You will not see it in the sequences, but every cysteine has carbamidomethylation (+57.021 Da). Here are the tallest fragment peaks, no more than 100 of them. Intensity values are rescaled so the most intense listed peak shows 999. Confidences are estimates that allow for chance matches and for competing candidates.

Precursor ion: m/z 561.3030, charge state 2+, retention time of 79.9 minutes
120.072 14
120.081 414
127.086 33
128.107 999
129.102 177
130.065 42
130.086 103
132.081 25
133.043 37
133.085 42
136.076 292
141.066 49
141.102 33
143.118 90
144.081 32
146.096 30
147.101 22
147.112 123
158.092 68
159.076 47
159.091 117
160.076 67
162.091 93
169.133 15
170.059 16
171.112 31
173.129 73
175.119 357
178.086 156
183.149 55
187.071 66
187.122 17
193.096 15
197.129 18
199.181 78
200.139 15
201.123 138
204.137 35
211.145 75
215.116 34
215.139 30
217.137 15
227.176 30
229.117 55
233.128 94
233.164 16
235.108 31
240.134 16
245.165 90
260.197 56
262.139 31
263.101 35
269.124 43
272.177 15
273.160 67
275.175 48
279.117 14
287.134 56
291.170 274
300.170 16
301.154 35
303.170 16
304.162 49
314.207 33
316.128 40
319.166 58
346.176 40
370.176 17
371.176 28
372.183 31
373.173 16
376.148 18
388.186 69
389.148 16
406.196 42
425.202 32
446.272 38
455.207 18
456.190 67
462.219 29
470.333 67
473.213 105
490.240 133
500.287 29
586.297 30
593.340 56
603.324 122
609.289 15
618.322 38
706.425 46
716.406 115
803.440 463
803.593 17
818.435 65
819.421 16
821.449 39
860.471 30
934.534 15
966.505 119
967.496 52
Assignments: y(1) +R (175.119); y(2) +E (304.162); y(3) +W (490.240); y(4) +I (603.324); y(5) +L (716.406); y(6) +S (803.440); y(7) +Y (966.505); b(2) +[+42.0106]-LY (319.166); b(3) +S (406.196); b(6) +LIW (818.435); y(1)-NH3 (158.092); y(2)-NH3 (287.134); y(3)-NH3 (473.213); y(4)-NH3 (586.297); b(2)-H2O (301.154); b(3)-H2O (388.186); a(1) (128.107); a(2) (291.170); SL-CO internal (173.129); LI-CO internal (199.181); SL internal (201.123); LI internal (227.176); IW-CO internal (272.177); IW internal (300.170); SLI internal (314.207); WE internal (316.128); SLIW internal (500.287); immonium Y (136.076); immonium W (159.091)
Proposed peptides:
* [+42.0106]-LYSLIWER [high, 90%]
Formula: C54H80N12O14 | Theoretical neutral mass: 1120.5917 Da | Precursor mass error: -0.2 ppm | Intensity explained: 54% | Protein match: DNA topoisomerase 1 (topA, Q73NE5) | Residues: 387-394 | Taxon: Treponema denticola

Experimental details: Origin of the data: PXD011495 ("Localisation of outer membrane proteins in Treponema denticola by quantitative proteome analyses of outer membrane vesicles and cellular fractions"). Species of origin: Treponema denticola ATCC 35405. Conditions of this sample: strain: ATCC 35405. The protease used was trypsin. Spectra from Q Exactive.